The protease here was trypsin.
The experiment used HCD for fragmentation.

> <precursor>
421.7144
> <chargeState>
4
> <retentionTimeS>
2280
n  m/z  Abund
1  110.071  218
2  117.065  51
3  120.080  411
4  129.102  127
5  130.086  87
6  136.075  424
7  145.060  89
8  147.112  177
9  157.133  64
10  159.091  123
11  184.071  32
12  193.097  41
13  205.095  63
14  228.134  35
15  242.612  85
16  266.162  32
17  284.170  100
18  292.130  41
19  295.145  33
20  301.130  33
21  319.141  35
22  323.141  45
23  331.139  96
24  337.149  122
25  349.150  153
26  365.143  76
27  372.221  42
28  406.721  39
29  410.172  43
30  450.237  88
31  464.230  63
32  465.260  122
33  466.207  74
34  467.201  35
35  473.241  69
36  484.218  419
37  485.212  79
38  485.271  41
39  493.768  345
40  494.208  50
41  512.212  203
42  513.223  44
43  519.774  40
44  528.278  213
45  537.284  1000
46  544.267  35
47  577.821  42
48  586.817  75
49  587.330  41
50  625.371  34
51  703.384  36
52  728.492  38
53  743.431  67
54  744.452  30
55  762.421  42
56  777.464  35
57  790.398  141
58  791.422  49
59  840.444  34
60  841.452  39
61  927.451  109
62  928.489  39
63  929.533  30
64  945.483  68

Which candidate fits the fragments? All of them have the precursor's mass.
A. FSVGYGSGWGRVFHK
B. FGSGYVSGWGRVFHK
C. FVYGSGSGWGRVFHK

Option: B; peptide: FGSGYVSGWGRVFHK.

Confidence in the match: confident, 99%
Interpreted peaks: 537.284 [y9^2], 136.075 [immonium Y], 484.218 [a5], 120.080 [immonium F], 493.768 [y8^2], 110.071 [immonium H], 528.278 [y9-H2O^2], 512.212 [b5], 147.112 [y1], 349.150 [b4], 129.102 [y1-H2O], 159.091 [immonium W], 465.260 [y7^2], 284.170 [y2], 331.139 [b4-H2O], 145.060 [int. GS], 130.086 [y1-NH3], 365.143 [int. GSGY], 586.817 [y10^2], 743.431 [y6], 205.095 [b2], 117.065 [int. GS-CO], 494.208 [b5-H2O], 372.221 [y6^2], 577.821 [y10-H2O^2], 292.130 [b3], 301.130 [int. GWG], 266.162 [y2-H2O]